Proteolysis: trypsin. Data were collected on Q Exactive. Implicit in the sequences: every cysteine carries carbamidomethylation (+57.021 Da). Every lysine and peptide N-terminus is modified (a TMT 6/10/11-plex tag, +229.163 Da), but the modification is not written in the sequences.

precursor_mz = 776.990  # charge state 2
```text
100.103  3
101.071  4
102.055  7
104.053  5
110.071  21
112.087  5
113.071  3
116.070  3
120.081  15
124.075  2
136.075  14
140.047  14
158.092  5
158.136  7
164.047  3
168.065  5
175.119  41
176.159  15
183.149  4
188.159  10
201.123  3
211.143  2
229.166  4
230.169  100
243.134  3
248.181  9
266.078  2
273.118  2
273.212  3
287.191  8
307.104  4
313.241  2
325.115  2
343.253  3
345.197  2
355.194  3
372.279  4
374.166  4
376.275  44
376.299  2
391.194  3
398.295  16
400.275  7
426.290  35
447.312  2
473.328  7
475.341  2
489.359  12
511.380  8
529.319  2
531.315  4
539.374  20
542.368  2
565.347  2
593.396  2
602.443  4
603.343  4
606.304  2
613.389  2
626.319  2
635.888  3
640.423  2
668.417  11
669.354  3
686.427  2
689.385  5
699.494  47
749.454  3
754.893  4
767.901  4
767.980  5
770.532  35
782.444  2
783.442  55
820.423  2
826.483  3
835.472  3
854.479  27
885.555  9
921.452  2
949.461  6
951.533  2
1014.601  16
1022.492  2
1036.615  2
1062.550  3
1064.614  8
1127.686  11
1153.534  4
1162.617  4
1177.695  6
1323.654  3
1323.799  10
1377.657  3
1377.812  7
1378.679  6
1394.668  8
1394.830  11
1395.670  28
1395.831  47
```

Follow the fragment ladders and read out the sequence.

With a charge of 2+, the precursor at m/z 776.990 amounts to 1551.965 Da as a neutral molecule.

y series | from C-terminus | start H2O + H+ (19.018):
y1 376.275: +357.257 = K(+229.16)
y2 489.359: +113.084 = L/I
y3 602.443: +113.084 = L/I
y4 699.494: +97.051 = P
y5 770.532: +71.038 = A
y6 885.555: +115.023 = D
y7 1014.601: +129.046 = E
y8 1127.686: +113.085 = L/I
Going from the last y ion to the whole peptide (MH+): 425.29 = possibly P + V, after taking off the terminal +229.16 (order not shown)

With a proton (1.007) as the starting point, the b ladder from the N-terminus reads:
b2 426.290: +425.283 = possibly P + V, after taking off the terminal +229.16 (order not shown)
b3 539.374: +113.084 = L/I
b4 668.417: +129.043 = E
b5 783.442: +115.025 = D
b6 854.479: +71.037 = A
b7 951.533: +97.054 = P
b8 1064.614: +113.081 = L/I
b9 1177.695: +113.081 = L/I
How far from the last b ion to MH+ minus water? 357.27 = K(+229.16)

What the steps support is [gap 425.283]LEDAPLLK; they leave the rest open. Read L as L or I.

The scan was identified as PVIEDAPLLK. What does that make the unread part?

425.283 = [TMT6plex]-PV (calculated 425.284)
The whole peptide comes to 1551.964 Da, against 1551.965 measured.

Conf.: confident
Fragment assignments: tag ion = 230.17, b5 = 783.44, y4 = 699.49, y1 = 376.28, y5 = 770.53, b2 = 426.29, b6 = 854.48, b3 = 539.37, y7 = 1014.60, a2 = 398.30, y2 = 489.36, b4 = 668.42, y8 = 1127.69, y6 = 885.56, b8 = 1064.61, a3 = 511.38, immonium E = 102.06, b9 = 1177.70, precursor-H2O^2+ = 767.98, y3 = 602.44, a6 = 826.48, a8 = 1036.62, b7 = 951.53, a4 = 640.42